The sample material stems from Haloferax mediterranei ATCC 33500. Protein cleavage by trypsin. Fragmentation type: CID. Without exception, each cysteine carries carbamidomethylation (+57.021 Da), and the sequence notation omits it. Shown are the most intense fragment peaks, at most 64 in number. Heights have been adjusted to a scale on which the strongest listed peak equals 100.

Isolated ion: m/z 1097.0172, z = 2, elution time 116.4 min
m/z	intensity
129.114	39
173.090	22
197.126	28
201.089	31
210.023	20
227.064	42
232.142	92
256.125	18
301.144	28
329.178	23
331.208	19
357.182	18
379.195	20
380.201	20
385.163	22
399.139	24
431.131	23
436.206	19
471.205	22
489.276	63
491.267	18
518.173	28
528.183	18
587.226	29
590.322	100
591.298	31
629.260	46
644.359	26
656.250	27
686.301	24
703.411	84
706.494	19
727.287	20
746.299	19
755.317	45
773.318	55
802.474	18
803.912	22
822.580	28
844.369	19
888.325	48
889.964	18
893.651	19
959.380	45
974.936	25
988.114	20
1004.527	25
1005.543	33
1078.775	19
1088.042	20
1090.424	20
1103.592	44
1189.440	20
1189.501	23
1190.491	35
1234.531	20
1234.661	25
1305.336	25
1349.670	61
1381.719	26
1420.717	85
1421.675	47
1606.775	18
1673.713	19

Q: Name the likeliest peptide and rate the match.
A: GVAEDDSVADMVDSVLTSAVGR
Match confidence: high

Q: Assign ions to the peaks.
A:
* 232.14 = y2
* 331.21 = y3
* 489.28 = y5
* 590.32 = y6
* 703.41 = y7
* 802.47 = y8
* 1004.53 = y10
* 1103.59 = y11
* 1234.66 = y12
* 1349.67 = y13
* 1420.72 = y14
* 803.91 = y16++
* 357.18 = b4
* 587.23 = b6
* 773.32 = b8
* 844.37 = b9
* 959.38 = b10
* 1090.42 = b11
* 1189.50 = b12
* 974.94 = y19-NH3++
* 656.25 = b7-H2O
* 755.32 = b8-H2O
* 329.18 = a4
* 173.09 = internal AE-CO
* 201.09 = internal AE
* 129.11 = imm R

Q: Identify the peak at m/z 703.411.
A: m/z: 703.411 | Ion: y7 | Description: the last 7 residues (LTSAVGR), charge 1+

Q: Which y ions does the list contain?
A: y2, y3, y5, y6, y7, y8, y10, y11, y12, y13, y14 and y16.

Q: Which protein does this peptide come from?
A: Flavin-dependent dehydrogenase (ydiS, I3R859), residues 380 to 401.